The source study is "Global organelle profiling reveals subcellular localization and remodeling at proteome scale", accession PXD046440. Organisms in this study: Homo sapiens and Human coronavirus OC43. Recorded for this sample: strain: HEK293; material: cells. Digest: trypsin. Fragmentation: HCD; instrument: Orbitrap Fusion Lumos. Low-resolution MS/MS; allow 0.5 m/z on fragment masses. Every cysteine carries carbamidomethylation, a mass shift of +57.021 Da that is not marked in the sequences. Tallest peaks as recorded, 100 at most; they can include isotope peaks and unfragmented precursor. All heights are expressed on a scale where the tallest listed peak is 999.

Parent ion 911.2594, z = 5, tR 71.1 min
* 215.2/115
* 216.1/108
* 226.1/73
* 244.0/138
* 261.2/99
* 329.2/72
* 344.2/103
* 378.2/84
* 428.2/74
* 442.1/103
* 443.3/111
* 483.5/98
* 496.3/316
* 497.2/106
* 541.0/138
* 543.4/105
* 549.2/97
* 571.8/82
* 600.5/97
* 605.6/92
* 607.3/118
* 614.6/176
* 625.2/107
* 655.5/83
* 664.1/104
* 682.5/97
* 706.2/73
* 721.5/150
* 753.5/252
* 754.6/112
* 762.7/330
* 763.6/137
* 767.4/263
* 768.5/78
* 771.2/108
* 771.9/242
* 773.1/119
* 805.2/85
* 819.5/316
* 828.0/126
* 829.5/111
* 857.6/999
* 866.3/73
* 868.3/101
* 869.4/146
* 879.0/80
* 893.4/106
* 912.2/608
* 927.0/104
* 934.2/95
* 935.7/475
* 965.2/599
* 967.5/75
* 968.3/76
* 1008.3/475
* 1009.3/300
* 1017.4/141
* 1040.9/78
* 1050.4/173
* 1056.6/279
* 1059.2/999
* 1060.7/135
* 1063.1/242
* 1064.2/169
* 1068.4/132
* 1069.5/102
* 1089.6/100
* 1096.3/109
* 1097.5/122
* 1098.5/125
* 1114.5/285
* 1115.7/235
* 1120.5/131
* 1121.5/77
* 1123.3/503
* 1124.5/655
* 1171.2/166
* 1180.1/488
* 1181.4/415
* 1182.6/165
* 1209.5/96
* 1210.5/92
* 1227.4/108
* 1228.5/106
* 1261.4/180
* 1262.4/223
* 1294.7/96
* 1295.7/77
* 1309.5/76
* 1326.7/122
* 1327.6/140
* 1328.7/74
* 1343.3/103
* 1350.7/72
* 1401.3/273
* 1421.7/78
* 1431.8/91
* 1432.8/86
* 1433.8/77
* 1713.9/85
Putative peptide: ENLNSDRGPMLVNTLVDYYLETSSQPALHILTTLQEPHDK (99%)
Modified residues: none
Elemental formula: C199H315N53O67S
Calculated monoisotopic mass: 4551.2592 Da
Error: +0.3 ppm
Intensity explained: 29%
Protein match: Hamartin (TSC1, Q92574)
Residues: 31-70
Species: Homo sapiens
Measured neutral mass: 4551.261 Da
Order not fixed by the main ion series: E1-N2, L3-R7, G8-M10, N13-L15, V16-L20, E21-T22, S23-L28, P37-K40
Fragment matches: 1123.3 -> y20++, 1008.3 -> y18++, 1181.4 -> y10, 496.3 -> y4, 1114.5 -> b10, 753.5 -> y6, 1115.7 -> b10 isotope, 1050.4 -> y9-H2O, 869.4 -> b8-NH3, 244.0 -> b2, 1068.4 -> y9, 828.0 -> b15++, 1326.7 -> b12, 1097.5 -> b10-NH3, 607.3 -> y5-H2O, 754.6 -> y6 isotope, 829.5 -> b7, 1227.4 -> b11, 625.2 -> y5, 497.2 -> y4 isotope, 664.1 -> b12++, 1069.5 -> y9 isotope, 1294.7 -> y11, 1209.5 -> b11-H2O, 1210.5 -> b11-H2O isotope, 1431.8 -> y12, 1432.8 -> y12 isotope, 1295.7 -> y11 isotope, 1309.5 -> b12-NH3, 967.5 -> y8, 866.3 -> y7, 226.1 -> b2-H2O, 329.2 -> a3